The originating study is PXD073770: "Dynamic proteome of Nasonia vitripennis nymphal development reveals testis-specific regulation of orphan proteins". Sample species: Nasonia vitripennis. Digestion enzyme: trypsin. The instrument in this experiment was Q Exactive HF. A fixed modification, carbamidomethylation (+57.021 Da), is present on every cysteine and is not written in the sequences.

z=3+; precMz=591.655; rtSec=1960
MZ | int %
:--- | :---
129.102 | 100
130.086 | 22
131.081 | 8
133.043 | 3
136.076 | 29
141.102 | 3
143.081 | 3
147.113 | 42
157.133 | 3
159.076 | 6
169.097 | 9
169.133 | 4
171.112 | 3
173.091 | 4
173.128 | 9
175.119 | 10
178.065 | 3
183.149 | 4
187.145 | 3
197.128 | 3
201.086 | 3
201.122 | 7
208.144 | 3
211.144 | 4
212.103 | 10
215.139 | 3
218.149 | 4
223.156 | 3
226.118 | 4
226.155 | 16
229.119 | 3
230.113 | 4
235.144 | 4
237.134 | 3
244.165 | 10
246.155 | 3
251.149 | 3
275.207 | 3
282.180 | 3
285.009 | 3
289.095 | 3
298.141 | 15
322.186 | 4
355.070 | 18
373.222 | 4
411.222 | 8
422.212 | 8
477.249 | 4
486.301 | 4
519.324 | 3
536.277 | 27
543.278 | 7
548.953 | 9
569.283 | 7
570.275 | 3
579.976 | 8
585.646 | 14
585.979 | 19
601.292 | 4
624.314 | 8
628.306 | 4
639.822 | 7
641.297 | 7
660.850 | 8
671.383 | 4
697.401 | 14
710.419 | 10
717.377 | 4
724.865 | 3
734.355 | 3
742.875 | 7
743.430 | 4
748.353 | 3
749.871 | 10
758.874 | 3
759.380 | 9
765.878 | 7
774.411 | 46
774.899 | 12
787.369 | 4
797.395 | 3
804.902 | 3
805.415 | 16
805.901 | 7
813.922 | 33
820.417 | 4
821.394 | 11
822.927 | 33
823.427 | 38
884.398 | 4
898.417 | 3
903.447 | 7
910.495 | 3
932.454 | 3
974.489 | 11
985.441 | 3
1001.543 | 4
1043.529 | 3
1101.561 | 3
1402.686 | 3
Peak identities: 129.102 [y1-H2O]; 130.086 [y1-NH3]; 147.113 [y1]; 208.144 [b2-H2O]; 226.155 [b2]; 275.207 [y2]; 322.186 [b3-H2O]; 373.222 [int(PFK)]; 519.324 [y4]; 548.953 [y13 3+]; 585.646 [prec-H2O 3+]; 585.979 [prec-NH3 3+]; 641.297 [b5]; 717.377 [y11 2+]; 749.871 [b12 2+]; 765.878 [y12-NH3 2+]; 774.411 [y12 2+]; 804.902 [b13-H2O 2+]; 805.415 [b13-NH3 2+]; 813.922 [b13 2+]; 822.927 [y13 2+]; 823.427 [y13 2+ iso1]; 884.398 [b7]; 985.441 [b8]
Match: KPNWDNETLRPFKK (99%)
Calculated monoisotopic mass: 1771.9370 Da
Bond coverage: 9 of 13
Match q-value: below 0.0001
Taxon: Nasonia vitripennis
Neutral mass: 1771.943 Da
Residues the ladder does not order: W4-D5, N6-E7, L9-R10, P11-F12